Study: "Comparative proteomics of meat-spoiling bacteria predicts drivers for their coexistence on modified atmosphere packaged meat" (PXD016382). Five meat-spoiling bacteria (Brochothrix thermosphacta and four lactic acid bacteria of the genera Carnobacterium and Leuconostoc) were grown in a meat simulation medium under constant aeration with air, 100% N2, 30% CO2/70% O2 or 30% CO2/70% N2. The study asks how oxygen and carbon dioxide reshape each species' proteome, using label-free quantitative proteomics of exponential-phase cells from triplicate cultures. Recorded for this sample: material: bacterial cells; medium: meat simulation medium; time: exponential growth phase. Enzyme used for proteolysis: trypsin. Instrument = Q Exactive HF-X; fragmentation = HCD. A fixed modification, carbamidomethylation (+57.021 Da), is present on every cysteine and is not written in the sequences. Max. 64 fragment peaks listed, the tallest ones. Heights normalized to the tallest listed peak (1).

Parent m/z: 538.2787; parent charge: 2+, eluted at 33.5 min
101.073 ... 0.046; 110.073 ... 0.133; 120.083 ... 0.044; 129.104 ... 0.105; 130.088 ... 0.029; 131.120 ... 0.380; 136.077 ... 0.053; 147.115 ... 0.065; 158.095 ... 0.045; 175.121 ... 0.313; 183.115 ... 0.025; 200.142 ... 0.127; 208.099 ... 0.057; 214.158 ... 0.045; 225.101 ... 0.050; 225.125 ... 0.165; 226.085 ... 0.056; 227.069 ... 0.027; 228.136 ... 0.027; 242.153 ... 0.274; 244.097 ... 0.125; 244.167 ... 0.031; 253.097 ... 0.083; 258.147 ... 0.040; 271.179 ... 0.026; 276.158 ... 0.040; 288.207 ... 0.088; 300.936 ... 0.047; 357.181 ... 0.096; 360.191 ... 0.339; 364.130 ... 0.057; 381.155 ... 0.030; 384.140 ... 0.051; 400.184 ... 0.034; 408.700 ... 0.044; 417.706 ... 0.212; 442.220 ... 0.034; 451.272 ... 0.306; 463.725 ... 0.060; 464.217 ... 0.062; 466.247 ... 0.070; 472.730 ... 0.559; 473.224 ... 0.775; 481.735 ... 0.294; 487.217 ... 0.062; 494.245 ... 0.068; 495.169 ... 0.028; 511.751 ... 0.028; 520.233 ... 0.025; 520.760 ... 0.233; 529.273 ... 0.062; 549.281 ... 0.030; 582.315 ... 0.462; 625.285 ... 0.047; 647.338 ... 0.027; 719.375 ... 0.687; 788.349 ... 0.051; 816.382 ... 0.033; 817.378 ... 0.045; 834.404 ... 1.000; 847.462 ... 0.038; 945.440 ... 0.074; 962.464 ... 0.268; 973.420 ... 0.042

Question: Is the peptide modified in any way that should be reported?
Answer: Modifications to report: none.

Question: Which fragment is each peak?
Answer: 834.40 (y6), 473.22 (y7-NH3++), 719.38 (y5), 472.73 (y7-H2O++), 582.32 (y4), 360.19 (y5++), 175.12 (y1), 451.27 (y3), 481.74 (y7++), 242.15 (b2), 962.46 (y7), 417.71 (y6++), 225.13 (b2-NH3), 110.07 (immonium H), 244.10 (int. QD), 357.18 (b3), 288.21 (y2), 253.10 (int. DH), 945.44 (y7-NH3), 466.25 (a4), 494.25 (b4), 529.27 (precursor-H2O++), 136.08 (immonium Y), 384.14 (int. DHM), 788.35 (b6), 225.10 (int. DH-CO), 625.29 (b5), 101.07 (immonium Q), 817.38 (y6-NH3), 158.10 (y1-NH3), 214.16 (a2), 408.70 (y6-H2O++), 442.22 (b7-H2O++), 381.16 (int. QDH), 271.18 (y2-NH3)

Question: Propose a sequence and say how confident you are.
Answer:
1) IQDHMYLR - 0.99

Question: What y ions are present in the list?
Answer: y1, y2, y3, y4, y5, y6 and y7.

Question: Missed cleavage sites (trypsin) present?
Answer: None were missed.